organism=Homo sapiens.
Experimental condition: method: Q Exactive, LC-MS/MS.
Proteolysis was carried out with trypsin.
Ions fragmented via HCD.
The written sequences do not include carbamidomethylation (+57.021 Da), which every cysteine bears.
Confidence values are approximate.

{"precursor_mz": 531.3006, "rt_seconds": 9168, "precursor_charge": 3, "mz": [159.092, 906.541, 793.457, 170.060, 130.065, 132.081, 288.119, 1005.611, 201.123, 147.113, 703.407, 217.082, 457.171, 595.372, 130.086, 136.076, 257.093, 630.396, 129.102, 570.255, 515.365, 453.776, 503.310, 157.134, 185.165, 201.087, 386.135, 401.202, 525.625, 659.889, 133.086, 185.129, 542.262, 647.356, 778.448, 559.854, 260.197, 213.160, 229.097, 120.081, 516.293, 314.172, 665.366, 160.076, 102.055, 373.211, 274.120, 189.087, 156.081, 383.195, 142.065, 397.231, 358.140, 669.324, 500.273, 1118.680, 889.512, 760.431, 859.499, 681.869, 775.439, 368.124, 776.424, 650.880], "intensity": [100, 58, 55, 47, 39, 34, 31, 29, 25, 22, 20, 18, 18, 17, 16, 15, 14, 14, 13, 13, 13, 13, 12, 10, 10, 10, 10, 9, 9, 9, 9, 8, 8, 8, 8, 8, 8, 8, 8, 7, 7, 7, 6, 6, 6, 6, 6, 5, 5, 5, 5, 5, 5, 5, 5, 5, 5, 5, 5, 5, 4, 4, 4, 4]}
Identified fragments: 102.055 (E immonium) | 129.102 (y1-H2O) | 130.086 (y1-NH3) | 136.076 (Y immonium) | 147.113 (y1) | 157.134 (int. AL-CO) | 159.092 (W immonium) | 185.129 (int. AL) | 185.165 (int. LV-CO) | 189.087 (int. SE-CO) | 201.087 (int. EA) | 213.160 (int. LV) | 217.082 (int. SE) | 260.197 (y2) | 274.120 (b2) | 288.119 (int. SEA) | 314.172 (int. EAL) | 397.231 (y6²⁺) | 401.202 (int. SEAL) | 453.776 (y7²⁺) | 503.310 (y8²⁺) | 515.365 (y4) | 525.625 (precursor-NH3³⁺) | 559.854 (y9²⁺) | 595.372 (y10²⁺) | 630.396 (y5) | 650.880 (y11-H2O²⁺) | 659.889 (y11²⁺) | 703.407 (y12²⁺) | 775.439 (y6-H2O) | 776.424 (y6-NH3) | 793.457 (y6) | 889.512 (y7-NH3) | 906.541 (y7) | 1005.611 (y8) | 1118.680 (y9)
Plausible peptides: {"WSEALVLYDRVLK": "near certain, 99%"}
Formula: C75H118N18O20; Monoisotopic mass: 1590.8770 Da; Bond coverage: 11 of 12; Observed mass: 1590.880 Da